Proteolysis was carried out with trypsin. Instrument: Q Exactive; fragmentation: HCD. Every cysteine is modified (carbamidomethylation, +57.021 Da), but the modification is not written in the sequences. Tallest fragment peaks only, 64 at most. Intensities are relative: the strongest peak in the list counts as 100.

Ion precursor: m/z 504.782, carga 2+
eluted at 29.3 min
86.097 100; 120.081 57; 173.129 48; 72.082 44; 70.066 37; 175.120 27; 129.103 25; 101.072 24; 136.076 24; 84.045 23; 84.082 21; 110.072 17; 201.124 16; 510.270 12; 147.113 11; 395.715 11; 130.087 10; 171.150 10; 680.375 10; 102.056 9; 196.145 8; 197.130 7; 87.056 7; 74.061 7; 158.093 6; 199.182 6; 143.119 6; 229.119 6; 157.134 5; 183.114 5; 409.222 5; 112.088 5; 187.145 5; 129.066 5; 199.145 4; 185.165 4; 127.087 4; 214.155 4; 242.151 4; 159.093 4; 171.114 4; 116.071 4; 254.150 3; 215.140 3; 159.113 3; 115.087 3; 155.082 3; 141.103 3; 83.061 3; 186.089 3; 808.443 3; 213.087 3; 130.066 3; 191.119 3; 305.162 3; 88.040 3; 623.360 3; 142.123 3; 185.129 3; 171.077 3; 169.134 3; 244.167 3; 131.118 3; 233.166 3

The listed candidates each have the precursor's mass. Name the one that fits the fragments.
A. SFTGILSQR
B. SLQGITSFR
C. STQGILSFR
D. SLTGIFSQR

B, that is, SLQGITSFR. Matched fragment ions of the b and y series: 1 for A, 7 for B, 2 for C and 3 for D.

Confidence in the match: almost certain, 99%
Labelled peaks:
  86.097 Imm-L/I
  120.081 Imm-F
  173.129 a2
  175.120 y1
  101.072 Imm-Q
  84.045 Imm-Q-17
  201.124 b2
  510.270 y4
  395.715 y7-18(2+)
  680.375 y6
  197.130 int IT-18
  74.061 Imm-T
  158.093 y1-17
  143.119 int GI-28
  183.114 b2-18
  409.222 y3
  112.088 Imm-R-17
  187.145 int IT-28
  214.155 int LQ-28
  242.151 int LQ
  171.114 int GI
  215.140 int IT
  186.089 int QG
  808.443 y7
  305.162 y2-17
  623.360 y5